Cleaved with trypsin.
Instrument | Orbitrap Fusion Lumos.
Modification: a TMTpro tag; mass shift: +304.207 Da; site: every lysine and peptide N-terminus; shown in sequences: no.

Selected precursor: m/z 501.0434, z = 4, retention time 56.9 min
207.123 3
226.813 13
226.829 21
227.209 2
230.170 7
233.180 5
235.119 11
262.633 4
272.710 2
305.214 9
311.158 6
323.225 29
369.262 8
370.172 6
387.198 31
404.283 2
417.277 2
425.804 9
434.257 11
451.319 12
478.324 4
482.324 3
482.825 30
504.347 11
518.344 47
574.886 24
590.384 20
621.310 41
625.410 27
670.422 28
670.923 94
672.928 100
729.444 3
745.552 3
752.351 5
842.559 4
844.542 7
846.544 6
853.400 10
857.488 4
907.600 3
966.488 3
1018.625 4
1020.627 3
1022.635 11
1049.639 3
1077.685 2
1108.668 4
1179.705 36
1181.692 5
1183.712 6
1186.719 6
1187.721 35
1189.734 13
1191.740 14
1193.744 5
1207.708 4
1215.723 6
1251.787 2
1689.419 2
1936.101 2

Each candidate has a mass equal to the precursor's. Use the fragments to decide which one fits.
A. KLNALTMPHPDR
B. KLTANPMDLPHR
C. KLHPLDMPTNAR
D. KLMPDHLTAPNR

A - KLNALTMPHPDR. Counting the matched b and y ions gives 13 for A, 2 for B, 2 for C and 3 for D.

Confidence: 99%
Assignments: y4²⁺ = 262.633, intact tag = 305.214, y5²⁺ = 311.158, b1²⁺ = 369.262, y3-NH3 = 370.172, y3 = 387.198, b2²⁺ = 425.804, b3²⁺ = 482.825, b4²⁺ = 518.344, b5²⁺ = 574.886, y5 = 621.310, b6²⁺ = 625.410, y6 = 752.351, y7 = 853.400, y8 = 966.488